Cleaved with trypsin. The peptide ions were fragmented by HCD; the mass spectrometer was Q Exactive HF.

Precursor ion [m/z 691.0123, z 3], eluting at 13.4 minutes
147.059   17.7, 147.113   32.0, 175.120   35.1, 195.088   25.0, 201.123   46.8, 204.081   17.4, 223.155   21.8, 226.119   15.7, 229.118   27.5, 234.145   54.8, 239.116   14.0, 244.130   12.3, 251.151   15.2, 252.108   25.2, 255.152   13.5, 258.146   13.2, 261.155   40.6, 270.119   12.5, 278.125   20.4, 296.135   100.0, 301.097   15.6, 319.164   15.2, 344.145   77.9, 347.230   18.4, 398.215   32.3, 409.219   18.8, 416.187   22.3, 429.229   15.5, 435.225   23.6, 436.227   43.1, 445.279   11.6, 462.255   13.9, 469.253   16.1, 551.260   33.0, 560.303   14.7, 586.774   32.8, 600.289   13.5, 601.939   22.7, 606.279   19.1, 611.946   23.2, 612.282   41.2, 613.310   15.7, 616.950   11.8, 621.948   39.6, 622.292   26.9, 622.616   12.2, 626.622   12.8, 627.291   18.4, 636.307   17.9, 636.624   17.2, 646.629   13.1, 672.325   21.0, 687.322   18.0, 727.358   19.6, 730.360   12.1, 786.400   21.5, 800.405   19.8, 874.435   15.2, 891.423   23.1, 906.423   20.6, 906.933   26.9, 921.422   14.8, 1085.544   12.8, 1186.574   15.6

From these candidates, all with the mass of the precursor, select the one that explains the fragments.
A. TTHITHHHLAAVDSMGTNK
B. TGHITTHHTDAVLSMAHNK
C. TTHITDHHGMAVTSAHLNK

The peptide is TGHITTHHTDAVLSMAHNK (B). The number of matched b and y ions is 2 for A, 14 for B and 2 for C.

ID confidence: 0.99
Peak annotations:
y1: 147.113
y2-NH3: 244.130
y2: 261.155
b3-H2O: 278.125
b3: 296.135
y3: 398.215
b4: 409.219
y4: 469.253
b10²⁺: 551.260
b11²⁺: 586.774
y5: 600.289
b12²⁺: 636.307
y6: 687.322
b14-H2O²⁺: 727.358
b7-H2O: 730.360
y7: 800.405
y10: 1085.544
y11: 1186.574